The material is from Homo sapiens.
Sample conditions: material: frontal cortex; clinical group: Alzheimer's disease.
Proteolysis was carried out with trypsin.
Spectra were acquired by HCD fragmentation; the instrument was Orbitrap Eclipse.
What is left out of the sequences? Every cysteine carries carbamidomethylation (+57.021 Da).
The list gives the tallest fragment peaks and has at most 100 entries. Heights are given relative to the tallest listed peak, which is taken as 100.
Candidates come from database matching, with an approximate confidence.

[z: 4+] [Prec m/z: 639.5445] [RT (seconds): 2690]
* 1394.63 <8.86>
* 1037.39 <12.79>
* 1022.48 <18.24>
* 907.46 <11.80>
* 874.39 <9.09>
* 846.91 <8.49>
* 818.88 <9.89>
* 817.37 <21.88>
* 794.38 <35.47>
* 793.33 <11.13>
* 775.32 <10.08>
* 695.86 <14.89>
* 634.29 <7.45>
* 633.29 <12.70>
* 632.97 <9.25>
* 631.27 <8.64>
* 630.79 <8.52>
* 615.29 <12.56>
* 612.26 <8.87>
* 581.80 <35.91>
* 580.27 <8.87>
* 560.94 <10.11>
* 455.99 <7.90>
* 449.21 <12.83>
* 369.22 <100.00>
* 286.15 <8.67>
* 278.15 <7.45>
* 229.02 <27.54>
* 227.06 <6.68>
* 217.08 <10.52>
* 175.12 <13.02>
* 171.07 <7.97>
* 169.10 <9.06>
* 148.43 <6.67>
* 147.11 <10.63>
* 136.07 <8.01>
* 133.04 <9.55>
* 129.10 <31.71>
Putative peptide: ERYPSCEDQDLPPRNDVDPPR
Confidence: 0.90
Molecular formula: C106H163N33O39S
Calculated mass: 2554.1507 Da
Mass error: -0.7 ppm
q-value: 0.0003
Protein: Serine/threonine-protein kinase BRSK1 (BRSK1, Q8TDC3)
Position in protein: 359-379
Taxon: Homo sapiens
Neutral mass: 2554.149 Da
Residues whose order the peaks leave open: E1-R2, P4-S5, E7-D8, D10-L11, P12-D18
Annotated peaks:
* 369.22 = y3
* 581.80 = y10++
* 794.38 = y7-H2O
* 695.86 = y12++
* 175.12 = y1
* 449.21 = b3
* 1037.39 = b8
* 633.29 = b5
* 615.29 = b5-H2O
* 793.33 = b6
* 775.32 = b6-H2O
* 133.04 = imm(C(cam))
* 286.15 = b2
* 136.07 = imm(Y)